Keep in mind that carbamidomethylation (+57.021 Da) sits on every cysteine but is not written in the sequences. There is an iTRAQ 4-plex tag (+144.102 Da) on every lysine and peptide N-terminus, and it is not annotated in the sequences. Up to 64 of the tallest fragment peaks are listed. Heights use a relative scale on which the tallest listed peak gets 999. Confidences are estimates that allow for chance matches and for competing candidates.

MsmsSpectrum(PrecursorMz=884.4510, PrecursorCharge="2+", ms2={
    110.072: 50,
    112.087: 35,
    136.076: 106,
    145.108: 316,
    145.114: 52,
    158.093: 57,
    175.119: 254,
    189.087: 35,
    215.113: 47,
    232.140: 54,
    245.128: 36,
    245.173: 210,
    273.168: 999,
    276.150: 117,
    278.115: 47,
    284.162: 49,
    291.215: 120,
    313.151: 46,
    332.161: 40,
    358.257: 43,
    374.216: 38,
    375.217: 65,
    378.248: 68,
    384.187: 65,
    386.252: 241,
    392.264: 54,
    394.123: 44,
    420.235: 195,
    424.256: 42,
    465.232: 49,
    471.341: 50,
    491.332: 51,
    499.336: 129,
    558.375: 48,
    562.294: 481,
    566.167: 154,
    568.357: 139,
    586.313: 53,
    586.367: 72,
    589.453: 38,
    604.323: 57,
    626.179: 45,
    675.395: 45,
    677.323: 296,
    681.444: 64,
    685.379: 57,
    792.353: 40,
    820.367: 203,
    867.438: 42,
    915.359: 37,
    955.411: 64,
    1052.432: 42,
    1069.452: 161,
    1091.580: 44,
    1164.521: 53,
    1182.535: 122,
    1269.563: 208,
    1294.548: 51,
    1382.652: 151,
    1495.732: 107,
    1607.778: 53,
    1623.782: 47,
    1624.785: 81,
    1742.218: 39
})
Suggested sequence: QILSLNYDDSTAAGR
Estimated confidence: high, 99%
Mods: only the fixed ones | Calculated monoisotopic mass: 1766.8921 Da | Precursor error: -2.6 ppm | Taxon: Mus musculus
Ion assignments: 112.087 [Imm-R-NH3]; 136.076 [Imm-Y]; 145.108 [tag ion]; 158.093 [y1-NH3]; 175.119 [y1]; 189.087 [internal ST]; 215.113 [y2-NH3]; 232.140 [y2]; 245.173 [a1]; 273.168 [b1]; 278.115 [internal NY]; 358.257 [a2]; 374.216 [y4]; 386.252 [b2]; 394.123 [internal YDD]; 471.341 [a3]; 499.336 [b3]; 558.375 [a4]; 562.294 [y6]; 568.357 [b4-H2O]; 586.367 [b4]; 677.323 [y7]; 681.444 [b5-H2O]; 792.353 [y8]; 955.411 [y9]; 1052.432 [y10-NH3]; 1069.452 [y10]; 1091.580 [b8]; 1164.521 [y11-H2O]; 1182.535 [y11]; 1269.563 [y12]; 1382.652 [y13]; 1495.732 [y14]

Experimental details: The sample was prepared from Mus musculus. Conditions of this sample: material: sperm; itraq mix: Cmtm4 knockout and wild type. The protease used was trypsin. The instrument was Q Exactive.